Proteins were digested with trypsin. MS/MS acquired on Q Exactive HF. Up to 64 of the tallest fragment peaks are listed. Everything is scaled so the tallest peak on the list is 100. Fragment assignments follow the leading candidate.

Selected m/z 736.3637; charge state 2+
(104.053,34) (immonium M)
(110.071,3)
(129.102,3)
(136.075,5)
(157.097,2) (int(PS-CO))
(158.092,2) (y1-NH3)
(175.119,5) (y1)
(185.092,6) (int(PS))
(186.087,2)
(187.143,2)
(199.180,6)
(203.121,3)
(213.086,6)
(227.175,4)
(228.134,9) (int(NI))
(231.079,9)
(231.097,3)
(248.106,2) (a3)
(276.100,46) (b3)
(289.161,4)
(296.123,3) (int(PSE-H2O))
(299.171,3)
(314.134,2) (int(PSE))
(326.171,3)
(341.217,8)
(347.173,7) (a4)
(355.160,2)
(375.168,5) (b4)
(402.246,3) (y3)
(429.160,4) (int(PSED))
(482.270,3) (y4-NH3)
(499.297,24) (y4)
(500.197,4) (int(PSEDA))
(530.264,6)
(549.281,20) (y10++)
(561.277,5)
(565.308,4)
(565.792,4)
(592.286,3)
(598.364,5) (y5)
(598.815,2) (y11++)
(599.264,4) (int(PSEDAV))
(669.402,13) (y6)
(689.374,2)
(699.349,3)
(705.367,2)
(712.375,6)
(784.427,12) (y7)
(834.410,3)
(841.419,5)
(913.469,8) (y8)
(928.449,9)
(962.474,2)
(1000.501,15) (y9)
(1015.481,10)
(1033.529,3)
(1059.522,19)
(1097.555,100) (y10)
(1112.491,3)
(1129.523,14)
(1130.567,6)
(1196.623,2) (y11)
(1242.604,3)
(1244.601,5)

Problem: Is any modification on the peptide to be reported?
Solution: No, there is none to report.

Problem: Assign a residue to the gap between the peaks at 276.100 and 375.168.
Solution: The spacing of 99.068 matches valine (V), whose residue mass is 99.068.

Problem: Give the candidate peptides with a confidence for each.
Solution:
#1 SGMVPSEDAVPNIR (confidence 0.99)

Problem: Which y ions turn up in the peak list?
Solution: y1, y3, y4, y5, y6, y7, y8, y9, y10 and y11.

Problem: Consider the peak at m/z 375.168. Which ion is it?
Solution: The ion b4 accounts for m/z 375.168: the first 4 residues (SGMV), charge 1+.

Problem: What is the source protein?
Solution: Uncharacterized protein LOC116287108 (LOC116287108, A0A6P8HA61, Actinia tenebrosa), residues 430 to 443.

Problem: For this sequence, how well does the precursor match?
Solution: The calculated m/z comes out at 736.3641, for an error of -0.6 ppm.